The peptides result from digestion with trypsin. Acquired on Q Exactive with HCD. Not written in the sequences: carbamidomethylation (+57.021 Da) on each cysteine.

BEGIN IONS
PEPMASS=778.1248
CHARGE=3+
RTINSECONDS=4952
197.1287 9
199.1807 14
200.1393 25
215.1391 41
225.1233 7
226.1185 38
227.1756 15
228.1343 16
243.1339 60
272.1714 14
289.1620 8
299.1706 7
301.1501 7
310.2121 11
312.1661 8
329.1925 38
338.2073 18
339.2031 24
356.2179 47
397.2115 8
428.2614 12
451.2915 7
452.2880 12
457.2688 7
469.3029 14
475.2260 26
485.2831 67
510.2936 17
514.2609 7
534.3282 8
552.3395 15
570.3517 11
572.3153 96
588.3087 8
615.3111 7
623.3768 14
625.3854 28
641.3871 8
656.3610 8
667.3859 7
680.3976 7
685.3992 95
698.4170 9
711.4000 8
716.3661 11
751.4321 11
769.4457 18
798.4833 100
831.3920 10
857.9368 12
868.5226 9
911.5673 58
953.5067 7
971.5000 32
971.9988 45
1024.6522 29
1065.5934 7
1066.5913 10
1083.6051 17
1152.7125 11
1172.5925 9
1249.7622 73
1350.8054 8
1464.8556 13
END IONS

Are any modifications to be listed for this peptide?
No, none.

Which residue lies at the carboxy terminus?
R, that is, arginine.

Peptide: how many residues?
Its length is 23 residues.

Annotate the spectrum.
798.4833  y8
572.3153  y6
685.3992  y7
1249.7622  y12
485.2831  y5
243.1339  b2
911.5673  y9
356.2179  b3
215.1391  a2
329.1925  y3
226.1185  int(PQ)
1024.6522  y10
625.3854  y12^2
339.2031  int(PQL)
338.2073  b3-18
769.4457  b8
1083.6051  b11
228.1343  int(GAV)
552.3395  b5-18
227.1756  int(II)
199.1807  int(II-28)
272.1714  y2
469.3029  b4
623.3768  b6-18
1464.8556  y14
428.2614  y4
452.2880  int(PQLL)
1152.7125  y11
570.3517  b5
751.4321  b8-18
312.1661  y3-17
641.3871  b6
1350.8054  y13
225.1233  b2-18
301.1501  int(TAGA)
299.1706  int(AGAV)
451.2915  b4-18
667.3859  y7-18
1065.5934  b11-18
680.3976  b7-18

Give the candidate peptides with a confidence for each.
EIILTAGAVNTPQLLLLSGVGPR, probability 0.99

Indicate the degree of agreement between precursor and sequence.
We calculate m/z 778.1248, so the error is 0.0 ppm.

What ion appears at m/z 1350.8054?
The ion y13 gives the peak at m/z 1350.8054; it corresponds to the last 13 residues (TPQLLLLSGVGPR), charge 1+.

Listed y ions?
y2, y3, y4, y5, y6, y7, y8, y9, y10, y11, y12, y13 and y14.

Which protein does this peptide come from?
Glucose-methanol-choline oxidoreductase N-terminal domain-containing protein (PSYICH_LOCUS8376, A0A9P0CWK8), residues 321 to 343.